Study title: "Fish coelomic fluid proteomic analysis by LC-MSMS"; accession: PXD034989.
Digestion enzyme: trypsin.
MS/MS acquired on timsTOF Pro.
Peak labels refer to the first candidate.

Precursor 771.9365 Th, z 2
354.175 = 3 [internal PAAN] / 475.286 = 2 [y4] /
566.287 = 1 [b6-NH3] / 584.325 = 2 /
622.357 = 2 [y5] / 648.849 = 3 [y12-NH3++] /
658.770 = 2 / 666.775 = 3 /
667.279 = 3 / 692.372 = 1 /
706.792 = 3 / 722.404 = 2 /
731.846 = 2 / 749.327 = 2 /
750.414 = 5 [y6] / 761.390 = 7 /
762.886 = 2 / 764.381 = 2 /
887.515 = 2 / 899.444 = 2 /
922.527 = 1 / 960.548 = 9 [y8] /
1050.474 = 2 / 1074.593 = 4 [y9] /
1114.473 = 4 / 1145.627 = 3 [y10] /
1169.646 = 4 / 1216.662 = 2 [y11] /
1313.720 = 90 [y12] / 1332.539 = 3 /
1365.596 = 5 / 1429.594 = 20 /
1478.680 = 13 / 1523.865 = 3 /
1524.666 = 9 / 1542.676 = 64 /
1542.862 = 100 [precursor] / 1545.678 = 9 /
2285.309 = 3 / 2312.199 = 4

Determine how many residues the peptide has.
Residue count: 14.

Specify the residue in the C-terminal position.
The residue is lysine (K).

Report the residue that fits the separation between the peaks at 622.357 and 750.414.
The spacing of 128.057 matches glutamine (Q), whose residue mass is 128.059.

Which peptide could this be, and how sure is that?
TKPAANPIQFTLNK (99%)

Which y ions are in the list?
y4, y5, y6, y8, y9, y10, y11 and y12.

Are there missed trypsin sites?
None present.

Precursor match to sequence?
The error is +1.2 ppm relative to the theoretical m/z of 771.9356.

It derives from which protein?
Ribonucleoside-diphosphate reductase (LOC113038442, A0A6P6IV66, Carassius auratus), residues 741 to 754; number of other genes with the same peptide: 25.